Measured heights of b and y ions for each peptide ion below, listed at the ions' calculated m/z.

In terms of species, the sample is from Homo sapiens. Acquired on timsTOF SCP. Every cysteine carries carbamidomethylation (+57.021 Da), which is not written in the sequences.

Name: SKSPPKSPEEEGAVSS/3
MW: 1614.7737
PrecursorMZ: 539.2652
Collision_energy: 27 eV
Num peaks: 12
216.134 22 b2+
303.166 23 b3+
469.751 46 b9++
534.272 30 b10++
598.793 34 b11++
608.788 19 y12++
625.367 19 b6+
627.304 35 b12++
662.823 100 b13++
712.357 24 b14++
712.399 19 b7+
755.873 22 b15++

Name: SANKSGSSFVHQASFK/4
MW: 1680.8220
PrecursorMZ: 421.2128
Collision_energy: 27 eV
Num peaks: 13
294.181 40 y2+
359.188 75 y6++
381.213 37 y3+
452.250 33 y4+
482.256 60 y8++
488.246 41 b5+
551.767 100 b11++
580.309 40 y5+
597.799 78 y11++
641.315 29 y12++
717.368 49 y6+
816.436 53 y7+
1050.537 18 y9+

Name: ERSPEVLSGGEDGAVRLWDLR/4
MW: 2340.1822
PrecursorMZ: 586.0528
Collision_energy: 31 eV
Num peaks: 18
288.203 54 y2+
349.677 40 b6++
403.230 31 y3+
406.219 16 b7++
470.236 40 b4+
543.314 46 y9++
571.278 100 b11++
599.278 58 b5+
600.828 48 y10++
693.860 71 y12++
698.347 70 b6+
702.393 16 y5+
722.371 48 y13++
742.355 9 b15++
765.887 41 y14++
811.431 18 b7+
1027.500 55 b19++
1386.712 16 y12+

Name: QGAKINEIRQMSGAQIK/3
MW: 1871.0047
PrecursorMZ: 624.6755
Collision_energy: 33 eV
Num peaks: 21
257.124 28 b3+
260.197 76 y2+
385.219 42 b4+
388.255 39 y3+
498.303 60 b5+
509.777 22 y9++
516.314 66 y5+
566.319 70 y10++
603.346 23 y6+
612.346 18 b6+
630.840 33 y11++
635.340 51 b11++
678.856 48 b12++
687.862 100 y12++
707.367 63 b13++
734.387 39 y7+
742.886 33 b14++
744.404 42 y13++
806.915 39 b15++
808.451 63 y14++
863.457 31 b16++

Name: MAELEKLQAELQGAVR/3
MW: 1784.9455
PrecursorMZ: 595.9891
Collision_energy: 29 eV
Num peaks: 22
203.085 100 b2+
322.198 93 y6++
332.127 8 b3+
345.224 40 y3+
402.246 15 y4+
472.250 80 b8++
507.768 83 b9++
530.305 48 y5+
572.289 36 b10++
574.254 52 b5+
606.857 37 y11++
628.831 52 b11++
643.389 38 y6+
671.378 92 y12++
727.920 69 y13++
772.431 56 y7+
792.441 81 y14++
815.433 49 b7+
827.960 58 y15++
843.468 68 y8+
943.492 18 b8+
971.527 48 y9+

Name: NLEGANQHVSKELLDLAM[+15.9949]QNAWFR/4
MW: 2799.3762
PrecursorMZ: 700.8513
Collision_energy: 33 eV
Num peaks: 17
228.134 53 b2+
322.187 100 y2+
357.177 54 b3+
414.198 18 b4+
484.724 62 y7++
508.267 64 y3+
520.243 20 y8++
576.785 56 y9++
579.304 38 y4+
654.321 17 b12++
693.347 76 y5+
727.337 20 b7+
821.405 44 y6+
824.918 42 b15++
919.467 9 y15++
968.441 28 y7+
1039.478 18 y8+